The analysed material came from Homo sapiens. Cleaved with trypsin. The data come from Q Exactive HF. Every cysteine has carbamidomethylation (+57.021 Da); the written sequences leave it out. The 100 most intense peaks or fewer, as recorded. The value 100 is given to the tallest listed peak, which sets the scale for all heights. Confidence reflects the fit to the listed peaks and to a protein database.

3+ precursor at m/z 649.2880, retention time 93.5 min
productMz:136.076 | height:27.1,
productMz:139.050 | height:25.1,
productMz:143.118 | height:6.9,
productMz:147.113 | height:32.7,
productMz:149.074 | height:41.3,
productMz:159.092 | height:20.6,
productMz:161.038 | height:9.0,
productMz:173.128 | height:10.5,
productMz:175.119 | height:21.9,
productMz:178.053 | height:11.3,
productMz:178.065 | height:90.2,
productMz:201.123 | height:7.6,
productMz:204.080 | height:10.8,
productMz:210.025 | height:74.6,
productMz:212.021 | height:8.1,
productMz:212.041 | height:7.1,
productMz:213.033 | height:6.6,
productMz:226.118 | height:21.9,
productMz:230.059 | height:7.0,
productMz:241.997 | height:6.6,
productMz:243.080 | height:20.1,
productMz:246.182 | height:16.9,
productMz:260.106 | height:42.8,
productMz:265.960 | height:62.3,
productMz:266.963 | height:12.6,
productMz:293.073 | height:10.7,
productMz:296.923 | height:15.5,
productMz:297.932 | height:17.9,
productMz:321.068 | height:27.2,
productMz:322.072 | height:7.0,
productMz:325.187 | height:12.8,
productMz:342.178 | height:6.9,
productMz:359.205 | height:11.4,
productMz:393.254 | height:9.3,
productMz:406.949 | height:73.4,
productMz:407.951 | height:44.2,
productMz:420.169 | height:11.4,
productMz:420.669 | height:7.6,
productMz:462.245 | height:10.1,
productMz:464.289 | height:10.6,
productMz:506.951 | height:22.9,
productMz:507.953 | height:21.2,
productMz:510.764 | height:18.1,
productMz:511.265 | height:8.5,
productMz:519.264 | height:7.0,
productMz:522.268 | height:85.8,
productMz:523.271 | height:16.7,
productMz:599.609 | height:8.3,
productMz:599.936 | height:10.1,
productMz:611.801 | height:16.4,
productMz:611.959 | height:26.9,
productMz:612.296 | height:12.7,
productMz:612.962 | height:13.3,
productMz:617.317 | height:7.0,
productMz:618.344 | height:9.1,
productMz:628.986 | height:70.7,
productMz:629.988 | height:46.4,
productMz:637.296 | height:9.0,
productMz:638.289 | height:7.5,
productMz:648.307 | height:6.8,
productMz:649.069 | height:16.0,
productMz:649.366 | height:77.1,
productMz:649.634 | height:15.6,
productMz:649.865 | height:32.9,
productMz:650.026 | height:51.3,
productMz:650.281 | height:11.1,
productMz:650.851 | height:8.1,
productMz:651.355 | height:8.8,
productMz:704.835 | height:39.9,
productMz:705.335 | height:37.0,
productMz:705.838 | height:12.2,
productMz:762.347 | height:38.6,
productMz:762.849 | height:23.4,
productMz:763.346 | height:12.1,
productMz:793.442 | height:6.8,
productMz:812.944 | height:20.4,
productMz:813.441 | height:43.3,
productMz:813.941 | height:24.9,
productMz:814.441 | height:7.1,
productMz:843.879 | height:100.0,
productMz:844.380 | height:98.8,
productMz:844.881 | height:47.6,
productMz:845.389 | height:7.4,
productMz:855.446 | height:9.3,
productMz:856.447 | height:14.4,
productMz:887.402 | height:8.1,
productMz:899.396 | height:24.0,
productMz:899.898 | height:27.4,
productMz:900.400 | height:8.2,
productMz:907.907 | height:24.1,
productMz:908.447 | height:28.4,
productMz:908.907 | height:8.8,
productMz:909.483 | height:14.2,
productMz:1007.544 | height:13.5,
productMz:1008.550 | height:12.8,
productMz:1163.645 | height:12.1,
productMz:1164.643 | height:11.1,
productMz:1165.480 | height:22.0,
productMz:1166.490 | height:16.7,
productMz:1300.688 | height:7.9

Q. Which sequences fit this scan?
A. MQYDWSDRNLDYPSR
Confidence: 0.99

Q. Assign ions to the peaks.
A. 136.076 imm(Y), 159.092 imm(W), 175.119 y1, 243.080 b2-NH3, 260.106 b2, 342.178 y3-NH3, 359.205 y3, 510.764 y8 2+, 511.265 y8 2+ isotope, 522.268 y4, 523.271 y4 isotope, 611.801 y10 2+, 637.296 y5, 704.835 y11 2+, 705.335 y11 2+ isotope, 705.838 y11 2+ 2nd isotope, 762.347 y12 2+, 762.849 y12 2+ isotope, 763.346 y12 2+ 2nd isotope, 843.879 y13 2+, 844.380 y13 2+ isotope, 844.881 y13 2+ 2nd isotope, 845.389 y13 2+ 3rd isotope, 899.396 y14-NH3 2+, 899.898 y14-NH3 2+ isotope, 900.400 y14-NH3 2+ 2nd isotope, 907.907 y14 2+

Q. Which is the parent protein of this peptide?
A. Periplakin (PPL, O60437), residues 237 to 251.

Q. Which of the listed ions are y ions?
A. y1, y3, y4, y5, y8, y10, y11, y12, y13 and y14.

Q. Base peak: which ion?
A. The ion y13 2+ gives the peak at m/z 843.879; it corresponds to the last 13 residues (YDWSDRNLDYPSR), charge 2+.